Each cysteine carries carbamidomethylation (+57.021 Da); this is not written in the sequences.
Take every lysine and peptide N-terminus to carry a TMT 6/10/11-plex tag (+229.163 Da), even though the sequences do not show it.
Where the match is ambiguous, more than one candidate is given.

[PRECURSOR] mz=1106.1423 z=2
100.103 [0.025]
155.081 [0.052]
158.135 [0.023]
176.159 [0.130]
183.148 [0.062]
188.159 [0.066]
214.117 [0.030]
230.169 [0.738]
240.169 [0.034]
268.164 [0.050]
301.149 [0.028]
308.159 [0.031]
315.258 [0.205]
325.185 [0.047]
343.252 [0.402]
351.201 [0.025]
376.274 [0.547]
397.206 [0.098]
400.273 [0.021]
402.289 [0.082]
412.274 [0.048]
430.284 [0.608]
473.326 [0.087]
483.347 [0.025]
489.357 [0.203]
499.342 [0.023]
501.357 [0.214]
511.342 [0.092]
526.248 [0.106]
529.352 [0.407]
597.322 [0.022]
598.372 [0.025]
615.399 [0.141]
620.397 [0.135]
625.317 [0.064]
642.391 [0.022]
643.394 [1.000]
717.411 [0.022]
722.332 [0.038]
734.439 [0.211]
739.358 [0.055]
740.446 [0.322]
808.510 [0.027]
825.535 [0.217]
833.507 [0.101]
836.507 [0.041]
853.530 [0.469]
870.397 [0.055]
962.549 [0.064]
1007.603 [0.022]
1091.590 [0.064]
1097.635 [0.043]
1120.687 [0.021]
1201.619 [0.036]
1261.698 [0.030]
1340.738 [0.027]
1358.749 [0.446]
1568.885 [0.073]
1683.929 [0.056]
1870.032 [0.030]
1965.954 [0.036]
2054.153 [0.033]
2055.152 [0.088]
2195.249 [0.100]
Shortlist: {"LSVNPIPGIEEVNMIK": "99%"}
Modifications: only the fixed ones
Formula: C94[13C]8H173N21[15N]2O28S
Share of listed intensity explained: 86%
Backbone bonds with an ion: 15 of 15
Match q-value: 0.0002
Protein match: Transcription factor BTF3 (NEMVEDRAFT_v1g202084, A7RTW0)
Protein positions: 46-61
Precursor neutral mass: 2210.270 Da
Annotated peaks: 376.274 y1 | 489.357 y2 | 620.397 y3 | 734.439 y4 | 833.507 y5 | 962.549 y6 | 1091.590 y7 | 1261.698 y9 | 1358.749 y10 | 1568.885 y12 | 343.252 b1 | 430.284 b2 | 529.352 b3 | 643.394 b4 | 740.446 b5 | 853.530 b6 | 1007.603 b8 | 1120.687 b9 | 717.411 y4-NH3 | 1340.738 y10-H2O | 412.274 b2-H2O | 511.342 b3-H2O | 836.507 b6-NH3 | 315.258 a1 | 402.289 a2 | 501.357 a3 | 615.399 a4 | 825.535 a6 | 1097.635 prec-NH3²⁺ | 155.081 int(PG) | 214.117 int(VN) | 268.164 int(IPG) | 301.149 int(SVN) | 325.185 int(NPI) | 397.206 int(PGIE) | 526.248 int(PGIEE) | 625.317 int(PGIEEV) | 230.169 intact tag

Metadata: Species: Nematostella vectensis. Conditions of this sample: material: decellularized mesoglea (extracellular matrix). For digestion, trypsin was used. The experiment used Q Exactive as its mass spectrometer.